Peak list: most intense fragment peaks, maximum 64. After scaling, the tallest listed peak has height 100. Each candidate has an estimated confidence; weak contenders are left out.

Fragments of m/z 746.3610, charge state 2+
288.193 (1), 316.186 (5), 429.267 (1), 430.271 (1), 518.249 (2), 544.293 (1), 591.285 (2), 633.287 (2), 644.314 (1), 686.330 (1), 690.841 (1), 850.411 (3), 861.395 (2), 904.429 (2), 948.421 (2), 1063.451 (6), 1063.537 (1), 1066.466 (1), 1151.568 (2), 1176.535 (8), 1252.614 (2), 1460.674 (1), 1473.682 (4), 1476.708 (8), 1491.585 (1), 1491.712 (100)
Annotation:
* 518.249 = y_4
* 633.287 = y_5
* 861.395 = y_7
* 948.421 = y_8
* 1063.451 = y_9
* 1176.535 = y_10
* 316.186 = b_2
* 429.267 = b_3
* 544.293 = b_4
* 288.193 = a_2
* 1491.712 = precursor
Match: TK(hib)IDSDLDNEQK
Confidence: 90%
Modifications: hydroxyisobutyrylation on K2
Monoisotopic mass: 1490.7100 Da
Precursor error: -1.7 ppm
Matched intensity: 80%
Bonds covered: 6 of 11
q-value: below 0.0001
Residues whose order the peaks leave open: T1-K2, D6-L7, N9-K12

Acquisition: Source species: Mus musculus. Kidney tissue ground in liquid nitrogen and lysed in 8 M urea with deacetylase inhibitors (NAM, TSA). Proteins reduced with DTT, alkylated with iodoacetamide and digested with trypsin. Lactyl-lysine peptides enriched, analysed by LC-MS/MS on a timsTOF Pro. Recorded for this sample: material: kidney. Enzyme used for proteolysis: trypsin. Acquired on timsTOF Pro. Processing: isotope clusters collapsed and converted to charge 1; other peaks left as measured.